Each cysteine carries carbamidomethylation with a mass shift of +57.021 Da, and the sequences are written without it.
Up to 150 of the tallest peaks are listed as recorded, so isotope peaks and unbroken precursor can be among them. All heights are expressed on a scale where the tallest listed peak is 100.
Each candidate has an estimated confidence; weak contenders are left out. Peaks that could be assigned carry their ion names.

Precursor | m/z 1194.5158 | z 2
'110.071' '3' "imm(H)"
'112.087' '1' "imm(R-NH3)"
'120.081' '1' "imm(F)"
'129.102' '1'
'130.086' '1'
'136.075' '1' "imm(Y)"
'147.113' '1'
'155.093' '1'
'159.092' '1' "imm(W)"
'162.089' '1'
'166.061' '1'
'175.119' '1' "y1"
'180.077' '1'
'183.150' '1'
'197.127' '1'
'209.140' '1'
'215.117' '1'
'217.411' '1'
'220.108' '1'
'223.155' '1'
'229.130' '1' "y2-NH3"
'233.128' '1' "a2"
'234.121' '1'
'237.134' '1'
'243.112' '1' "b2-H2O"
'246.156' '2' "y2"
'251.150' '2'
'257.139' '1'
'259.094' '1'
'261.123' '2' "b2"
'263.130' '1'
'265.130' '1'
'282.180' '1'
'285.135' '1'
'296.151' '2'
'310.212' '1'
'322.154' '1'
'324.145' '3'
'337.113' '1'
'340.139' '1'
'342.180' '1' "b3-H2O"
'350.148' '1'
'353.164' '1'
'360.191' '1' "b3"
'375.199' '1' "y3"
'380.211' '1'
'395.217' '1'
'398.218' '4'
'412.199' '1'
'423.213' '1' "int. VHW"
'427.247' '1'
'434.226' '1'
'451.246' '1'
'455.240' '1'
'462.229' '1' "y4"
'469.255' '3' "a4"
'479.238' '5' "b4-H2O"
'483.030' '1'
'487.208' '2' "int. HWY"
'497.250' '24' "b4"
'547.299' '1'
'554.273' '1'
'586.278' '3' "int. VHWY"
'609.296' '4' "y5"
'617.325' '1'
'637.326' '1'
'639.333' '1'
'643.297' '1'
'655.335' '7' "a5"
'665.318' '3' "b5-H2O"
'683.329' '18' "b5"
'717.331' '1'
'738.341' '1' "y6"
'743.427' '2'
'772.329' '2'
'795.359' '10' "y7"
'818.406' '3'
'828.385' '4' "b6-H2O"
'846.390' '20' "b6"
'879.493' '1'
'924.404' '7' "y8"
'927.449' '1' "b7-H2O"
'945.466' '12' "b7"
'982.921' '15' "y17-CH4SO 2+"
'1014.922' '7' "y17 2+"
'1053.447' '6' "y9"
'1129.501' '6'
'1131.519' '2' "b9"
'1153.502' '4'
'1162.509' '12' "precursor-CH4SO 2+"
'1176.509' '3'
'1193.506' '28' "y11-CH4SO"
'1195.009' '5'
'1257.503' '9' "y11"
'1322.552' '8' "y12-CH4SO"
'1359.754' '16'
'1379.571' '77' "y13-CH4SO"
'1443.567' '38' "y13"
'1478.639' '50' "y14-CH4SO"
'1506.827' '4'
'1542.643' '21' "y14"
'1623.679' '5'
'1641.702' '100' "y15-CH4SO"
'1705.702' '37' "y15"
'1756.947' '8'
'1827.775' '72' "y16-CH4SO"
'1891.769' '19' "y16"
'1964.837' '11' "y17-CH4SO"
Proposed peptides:
1) [Acetyl]-AFVHWYVGEGM[Oxidation]EEGEFSEAR, probability 0.75
Observed mass: 2387.017 Da

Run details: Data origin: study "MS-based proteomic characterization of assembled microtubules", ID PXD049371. organism=Bos taurus. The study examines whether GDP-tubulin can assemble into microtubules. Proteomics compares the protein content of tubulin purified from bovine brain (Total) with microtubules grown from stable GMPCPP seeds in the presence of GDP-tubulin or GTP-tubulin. Recorded for this sample: material: purified brain tubulin; treatment: none (purified tubulin). Proteolysis was carried out with trypsin. The instrument used was Q Exactive HF.